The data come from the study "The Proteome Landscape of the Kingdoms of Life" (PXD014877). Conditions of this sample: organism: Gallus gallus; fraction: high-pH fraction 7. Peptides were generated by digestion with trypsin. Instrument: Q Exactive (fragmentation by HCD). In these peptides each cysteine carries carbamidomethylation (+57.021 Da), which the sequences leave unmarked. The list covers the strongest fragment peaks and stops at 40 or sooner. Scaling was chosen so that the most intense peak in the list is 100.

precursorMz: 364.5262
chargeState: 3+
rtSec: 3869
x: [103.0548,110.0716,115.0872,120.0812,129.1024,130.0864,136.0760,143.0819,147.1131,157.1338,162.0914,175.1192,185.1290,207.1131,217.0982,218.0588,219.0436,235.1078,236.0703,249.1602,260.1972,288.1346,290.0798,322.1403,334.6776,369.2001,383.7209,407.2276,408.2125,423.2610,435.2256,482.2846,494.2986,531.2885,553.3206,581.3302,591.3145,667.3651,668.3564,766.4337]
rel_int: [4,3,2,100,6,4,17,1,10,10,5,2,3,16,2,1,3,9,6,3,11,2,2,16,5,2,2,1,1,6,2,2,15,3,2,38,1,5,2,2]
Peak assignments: y1 +R at 175.1192; y4 +EVQ at 531.2885; y5^2+ +H at 334.6776; y6^2+ +F at 408.2125; a2 at 249.1602; imm(H) at 110.0716; imm(F) at 120.0812; imm(Y) at 136.0760
Top candidate: YLFHEVQR
P(correct): 65%